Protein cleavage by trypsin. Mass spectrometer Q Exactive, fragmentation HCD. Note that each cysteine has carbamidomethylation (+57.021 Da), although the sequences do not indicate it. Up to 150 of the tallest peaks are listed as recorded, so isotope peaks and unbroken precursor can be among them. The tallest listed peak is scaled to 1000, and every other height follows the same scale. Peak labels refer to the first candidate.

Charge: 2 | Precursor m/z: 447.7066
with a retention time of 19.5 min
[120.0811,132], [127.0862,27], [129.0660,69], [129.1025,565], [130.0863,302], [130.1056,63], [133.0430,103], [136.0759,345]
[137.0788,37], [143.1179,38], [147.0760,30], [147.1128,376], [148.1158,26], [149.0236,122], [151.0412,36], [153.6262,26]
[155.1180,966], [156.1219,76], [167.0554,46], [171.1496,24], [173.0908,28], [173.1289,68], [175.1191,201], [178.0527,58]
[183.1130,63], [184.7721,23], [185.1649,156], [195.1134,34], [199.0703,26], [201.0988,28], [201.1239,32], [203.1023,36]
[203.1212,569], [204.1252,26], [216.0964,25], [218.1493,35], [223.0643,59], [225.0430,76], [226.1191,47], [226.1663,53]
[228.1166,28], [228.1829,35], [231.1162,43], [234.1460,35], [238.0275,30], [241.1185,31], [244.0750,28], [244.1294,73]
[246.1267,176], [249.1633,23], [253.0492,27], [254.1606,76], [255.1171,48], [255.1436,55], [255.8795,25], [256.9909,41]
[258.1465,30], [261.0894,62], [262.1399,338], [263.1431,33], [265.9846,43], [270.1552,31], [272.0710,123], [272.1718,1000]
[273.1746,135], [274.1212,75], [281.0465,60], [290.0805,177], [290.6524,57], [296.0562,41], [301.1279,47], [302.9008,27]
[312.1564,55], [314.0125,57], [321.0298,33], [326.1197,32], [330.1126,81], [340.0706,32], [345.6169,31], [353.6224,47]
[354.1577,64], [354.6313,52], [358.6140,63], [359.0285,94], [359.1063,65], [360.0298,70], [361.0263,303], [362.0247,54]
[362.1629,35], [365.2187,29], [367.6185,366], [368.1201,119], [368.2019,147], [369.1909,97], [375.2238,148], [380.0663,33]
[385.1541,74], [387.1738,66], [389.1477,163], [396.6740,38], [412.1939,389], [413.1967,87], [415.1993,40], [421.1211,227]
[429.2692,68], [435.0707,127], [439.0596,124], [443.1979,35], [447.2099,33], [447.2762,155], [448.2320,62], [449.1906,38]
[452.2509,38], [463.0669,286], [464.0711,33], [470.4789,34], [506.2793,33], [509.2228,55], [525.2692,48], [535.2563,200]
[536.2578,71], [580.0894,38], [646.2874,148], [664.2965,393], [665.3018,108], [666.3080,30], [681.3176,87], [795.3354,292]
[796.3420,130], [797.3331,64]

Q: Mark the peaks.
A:
129.1025 → y1-H2O
130.0863 → y1-NH3
130.1056 → y1-H2O iso1
133.0430 → imm(C(cam))
147.1128 → y1
148.1158 → y1 iso1
203.1212 → a2
204.1252 → a2 iso1
231.1162 → b2
244.1294 → y2-H2O
262.1399 → y2
263.1431 → y2 iso1
375.2238 → y3
389.1477 → CID internal
421.1211 → MEC internal
535.2563 → y4
536.2578 → y4 iso1
646.2874 → y5-H2O
664.2965 → y5
665.3018 → y5 iso1
666.3080 → y5 iso2
795.3354 → y6
796.3420 → y6 iso1

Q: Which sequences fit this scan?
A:
* VMECIDK [99%]

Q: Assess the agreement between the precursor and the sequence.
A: Compared with the calculated m/z (447.7066), the error amounts to 0.0 ppm.

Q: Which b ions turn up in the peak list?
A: b2.